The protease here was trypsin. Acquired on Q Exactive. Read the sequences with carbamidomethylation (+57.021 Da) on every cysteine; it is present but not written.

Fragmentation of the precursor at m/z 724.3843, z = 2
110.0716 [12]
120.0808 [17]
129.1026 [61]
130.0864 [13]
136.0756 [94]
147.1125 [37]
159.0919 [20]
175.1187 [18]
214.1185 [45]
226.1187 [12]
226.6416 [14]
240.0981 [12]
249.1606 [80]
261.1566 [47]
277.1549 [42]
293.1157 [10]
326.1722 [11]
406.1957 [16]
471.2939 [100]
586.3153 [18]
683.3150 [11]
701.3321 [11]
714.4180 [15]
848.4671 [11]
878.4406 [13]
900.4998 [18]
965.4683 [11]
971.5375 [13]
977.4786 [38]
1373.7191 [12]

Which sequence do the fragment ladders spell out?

A precursor at m/z 724.3843 with charge 2+ means a neutral mass of 1446.754 Da.

The y-ion series, read from the C-terminus, with a start of 19.018 (water plus a proton):
y1 147.1125: +128.0947 = K
y2 261.1566: +114.0441 = N
y4 471.2939: +210.1373 = possibly L/I + P
y5 586.3153: +115.0214 = D
y6 714.4180: +128.1027 = K
y7 900.4998: +186.0818 = W
y8 971.5375: +71.0377 = A
Between the last y ion and the whole peptide (MH+): 476.22 = a gap, left open

b-ion ladder, read starting at the N-terminus, from a single proton (1.007):
b2 277.1549: +276.1476 = possibly L/I + Y
b3 406.1957: +129.0408 = E
b ion 977.4786: +571.2829 = a gap, left open

Across the two ladders, b 406.1957 to the complement of y 971.5375: 71.04 = A

From these steps alone: [gap 276.1476]EAAWKD[gap 210.1373]NK.

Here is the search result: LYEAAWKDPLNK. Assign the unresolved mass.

LY accounts for the 276.1476 gap (calc. 276.147).
PL accounts for the 210.1373 gap (calc. 210.137).
Its calculated mass is 1446.751 Da, and the precursor gives 1446.754.

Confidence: 99%
What each peak is: 147.1125 = y1; 261.1566 = y2; 471.2939 = y4; 586.3153 = y5; 714.4180 = y6; 900.4998 = y7; 971.5375 = y8; 277.1549 = b2; 406.1957 = b3; 977.4786 = b8; 129.1026 = y1-H2O; 130.0864 = y1-NH3; 249.1606 = a2; 293.1157 = int(YE); 326.1722 = int(DPL); 136.0756 = Imm-Y; 159.0919 = Imm-W